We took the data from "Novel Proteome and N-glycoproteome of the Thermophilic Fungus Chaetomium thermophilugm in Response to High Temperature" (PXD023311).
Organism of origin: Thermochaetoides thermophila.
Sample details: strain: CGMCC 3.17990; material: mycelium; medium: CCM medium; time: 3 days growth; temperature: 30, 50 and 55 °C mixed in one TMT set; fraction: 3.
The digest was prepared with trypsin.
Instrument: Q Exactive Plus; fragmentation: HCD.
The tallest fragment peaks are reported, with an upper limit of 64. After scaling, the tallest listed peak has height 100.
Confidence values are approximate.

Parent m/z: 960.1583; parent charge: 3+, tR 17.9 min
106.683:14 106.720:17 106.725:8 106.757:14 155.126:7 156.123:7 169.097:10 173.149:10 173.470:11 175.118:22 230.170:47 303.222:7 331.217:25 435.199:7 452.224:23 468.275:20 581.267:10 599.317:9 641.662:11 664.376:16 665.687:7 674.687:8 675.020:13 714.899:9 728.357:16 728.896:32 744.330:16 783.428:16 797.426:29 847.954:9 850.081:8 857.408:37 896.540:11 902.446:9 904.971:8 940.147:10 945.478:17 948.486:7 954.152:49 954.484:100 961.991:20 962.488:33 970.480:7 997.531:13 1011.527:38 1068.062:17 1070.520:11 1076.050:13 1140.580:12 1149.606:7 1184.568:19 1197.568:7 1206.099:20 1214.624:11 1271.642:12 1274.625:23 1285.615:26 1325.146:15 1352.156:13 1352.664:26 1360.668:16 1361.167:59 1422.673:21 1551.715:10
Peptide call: (tmt)-THMEELK(tmt)EHTNNVLYENYR [99%]
PTMs: a TMT 6/10/11-plex tag on the N-terminus and a TMT 6/10/11-plex tag on K7; Monoisotopic mass: 2877.4485 Da; Intensity explained: 69%; Cleavages seen: 17 of 18; From protein: Septin-like protein (CTHT_0032480, G0S572); Residues: 454-472; Organism: Chaetomium thermophilum; Measured neutral mass: 2877.453 Da
Marked peaks: 175.118 -> y(1) | 230.170 -> intact tag | 303.222 -> a(1) | 331.217 -> b(1) | 435.199 -> y(3)-NH3 | 452.224 -> y(3) | 468.275 -> b(2) | 581.267 -> y(4) | 599.317 -> b(3) | 664.376 -> b(7)++ | 728.357 -> b(4) | 728.896 -> b(8)++ | 744.330 -> y(5) | 797.426 -> b(9)++ | 847.954 -> b(10)++ | 850.081 -> y(18)+++ | 857.408 -> b(5) | 904.971 -> b(11)++ | 954.152 -> p-H2O+++ | 954.484 -> p-NH3+++ | 961.991 -> b(12)++ | 962.488 -> b(12)++ isotope | 970.480 -> b(6) | 1011.527 -> b(13)++ | 1068.062 -> b(14)++ | 1070.520 -> y(8) | 1076.050 -> y(15)++ | 1140.580 -> y(16)++ | 1149.606 -> b(15)++ | 1184.568 -> y(9) | 1206.099 -> y(17)++ | 1274.625 -> y(18)++ | 1285.615 -> y(10) | 1352.664 -> b(18)++ | 1422.673 -> y(11) | 1551.715 -> y(12)